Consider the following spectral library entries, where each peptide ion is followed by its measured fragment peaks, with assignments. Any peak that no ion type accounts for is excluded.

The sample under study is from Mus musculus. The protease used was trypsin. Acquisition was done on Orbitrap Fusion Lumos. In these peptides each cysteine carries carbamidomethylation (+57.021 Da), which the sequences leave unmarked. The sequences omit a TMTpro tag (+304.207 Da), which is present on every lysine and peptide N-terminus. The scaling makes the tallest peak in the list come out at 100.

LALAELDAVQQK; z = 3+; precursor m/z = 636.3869
m=201.087 h=11 [int. AE]
m=228.134 h=4 [int. VQ]
m=229.118 h=7 [int. LD]
m=305.214 h=27 [tag ion]
m=340.150 h=7 [int. ELD-H2O]
m=358.160 h=6 [int. ELD]
m=390.303 h=6 [a1]
m=418.298 h=27 [b1]
m=429.198 h=5 [int. AELD]
m=451.319 h=100 [y1]
m=489.335 h=36 [b2]
m=561.367 h=4 [y2-H2O]
m=562.351 h=18 [y2-NH3]
m=579.378 h=25 [y2]
m=602.419 h=62 [b3]
m=673.456 h=75 [b4]
m=689.425 h=17 [y3-H2O]
m=690.409 h=22 [y3-NH3]
m=707.436 h=18 [y3]
m=802.498 h=80 [b5]
m=806.504 h=4 [y4]
m=915.580 h=6 [b6]
m=1030.608 h=25 [b7]
m=1101.644 h=13 [b8]
Posterior probability: 99%